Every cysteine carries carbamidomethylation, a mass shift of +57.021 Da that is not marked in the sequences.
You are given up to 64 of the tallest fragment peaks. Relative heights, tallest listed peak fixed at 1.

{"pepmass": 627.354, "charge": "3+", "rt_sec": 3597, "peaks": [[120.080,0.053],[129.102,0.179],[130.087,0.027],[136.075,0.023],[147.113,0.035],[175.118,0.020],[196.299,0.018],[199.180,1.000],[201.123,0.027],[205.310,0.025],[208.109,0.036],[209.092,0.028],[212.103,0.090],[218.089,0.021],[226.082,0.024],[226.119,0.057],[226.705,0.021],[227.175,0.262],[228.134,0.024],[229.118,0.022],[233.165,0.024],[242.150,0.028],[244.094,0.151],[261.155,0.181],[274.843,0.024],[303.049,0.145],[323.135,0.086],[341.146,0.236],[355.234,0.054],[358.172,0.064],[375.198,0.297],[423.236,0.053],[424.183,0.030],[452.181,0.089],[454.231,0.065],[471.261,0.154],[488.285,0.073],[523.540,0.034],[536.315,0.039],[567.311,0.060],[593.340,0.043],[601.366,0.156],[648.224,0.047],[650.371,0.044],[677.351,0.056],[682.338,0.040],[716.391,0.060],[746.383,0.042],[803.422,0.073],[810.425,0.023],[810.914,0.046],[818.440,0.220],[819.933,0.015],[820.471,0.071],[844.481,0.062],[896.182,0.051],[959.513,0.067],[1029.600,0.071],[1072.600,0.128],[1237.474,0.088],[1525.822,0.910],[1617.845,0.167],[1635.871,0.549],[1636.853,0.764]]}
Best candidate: LIQPNEILDKDLINNK
Probability: 99%
Modified residues: none; Formula: C83H142N22O27; Calculated mass: 1879.0415 Da; Intensity explained: 81%; Bond coverage: 12 of 15; Protein's organism: Plasmodium falciparum; Observed mass: 1879.040 Da; Order not shown by the fragments: P4-E6
Annotated peaks: 129.102 -> y1-H2O | 130.087 -> y1-NH3 | 147.113 -> y1 | 199.180 -> a2 | 201.123 -> LD-CO internal | 212.103 -> PN internal | 226.082 -> NE-H2O internal | 226.119 -> QP internal | 227.175 -> b2 | 228.134 -> IN internal | 229.118 -> LD internal | 242.150 -> IQ internal | 244.094 -> NE internal | 261.155 -> y2 | 323.135 -> PNE-H2O internal | 341.146 -> PNE internal | 355.234 -> b3 | 358.172 -> y3-NH3 | 375.198 -> y3 | 454.231 -> PNEI internal | 471.261 -> y4-NH3 | 488.285 -> y4 | 567.311 -> PNEIL internal | 593.340 -> y10^2 | 601.366 -> y5 | 682.338 -> PNEILD internal | 716.391 -> y6 | 818.440 -> y14-H2O^2 | 844.481 -> y7 | 959.513 -> y8 | 1072.600 -> y9 | 1525.822 -> y13 | 1635.871 -> y14-H2O | 1636.853 -> y14-NH3

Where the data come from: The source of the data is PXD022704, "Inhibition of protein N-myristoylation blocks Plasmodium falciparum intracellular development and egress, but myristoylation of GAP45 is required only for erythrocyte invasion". Organism(s): Plasmodium falciparum 3D7. The study tests how inhibiting N-myristoyltransferase with IMP-1002 during schizogony affects protein myristoylation in synchronized blood-stage Plasmodium falciparum. Parasites were metabolically labelled with the myristic acid analogue YnMyr for 11 hours (34 to 45 hours post-invasion) in the presence of IMP-1002 or DMSO. Labelled proteins were click-tagged, enriched on neutravidin and quantified label-free, with 3 biological replicates each injected 3 times. Recorded for this sample: strain: 3D7; material: schizont-stage parasites (saponin-lysed infected erythrocytes); treatment: vehicle (DMSO); time: 11 hours labelling, 34 to 45 hours post-invasion; medium: RPMI 1640 with Albumax II; extract: YnMyr-labelled proteins, neutravidin enriched. The proteins had been digested by trypsin. Instrument: Q Exactive.